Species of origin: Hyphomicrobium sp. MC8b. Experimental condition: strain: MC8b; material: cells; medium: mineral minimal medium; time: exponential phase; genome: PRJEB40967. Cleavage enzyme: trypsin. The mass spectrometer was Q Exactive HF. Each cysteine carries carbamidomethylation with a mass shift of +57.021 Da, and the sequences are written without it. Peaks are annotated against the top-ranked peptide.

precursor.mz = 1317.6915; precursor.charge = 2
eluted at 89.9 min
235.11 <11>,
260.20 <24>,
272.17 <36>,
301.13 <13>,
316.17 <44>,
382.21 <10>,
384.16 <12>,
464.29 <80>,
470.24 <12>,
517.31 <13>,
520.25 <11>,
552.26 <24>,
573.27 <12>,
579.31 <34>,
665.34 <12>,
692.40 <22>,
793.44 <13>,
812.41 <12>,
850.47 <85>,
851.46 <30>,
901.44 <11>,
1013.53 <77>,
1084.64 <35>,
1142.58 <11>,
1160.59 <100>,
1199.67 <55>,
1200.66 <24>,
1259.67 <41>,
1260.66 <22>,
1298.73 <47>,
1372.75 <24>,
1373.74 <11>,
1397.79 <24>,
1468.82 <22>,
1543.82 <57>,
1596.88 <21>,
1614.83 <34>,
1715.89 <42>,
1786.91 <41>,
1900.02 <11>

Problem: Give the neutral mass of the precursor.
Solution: Evaluating 2 × (m/z − 1.00728) gives 2633.368 Da.

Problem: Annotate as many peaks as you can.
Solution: {"260.20": "y2 +LK", "464.29": "y4 +GF", "579.31": "y5 +D", "692.40": "y6 +L", "793.44": "y7 +T", "850.47": "y8 +G", "1013.53": "y9 +Y", "1160.59": "y10 +F", "1259.67": "y11 +V", "1372.75": "y12 +L", "1543.82": "y14 +GN", "1614.83": "y15 +A", "1715.89": "y16 +T", "1786.91": "y17 +A", "1900.02": "y18 +L", "1200.66": "y23²⁺", "235.11": "b2 +FS", "520.25": "b4 +VW", "1142.58": "y10-H2O", "316.17": "b3-H2O", "901.44": "b9-H2O", "301.13": "internal WGG"}

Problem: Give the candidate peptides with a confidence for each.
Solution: FSVWGGTLATAGNLVFYGTLDGFLK, 0.90

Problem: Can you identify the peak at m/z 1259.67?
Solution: Ion y11 is the peak at m/z 1259.67: the last 11 residues (VFYGTLDGFLK), charge 1+.

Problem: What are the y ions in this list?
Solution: y2, y4, y5, y6, y7, y8, y9, y10, y11, y12, y14, y15, y16, y17, y18 and y23.

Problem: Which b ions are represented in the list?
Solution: b2 and b4.

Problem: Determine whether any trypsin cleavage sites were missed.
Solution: No missed sites.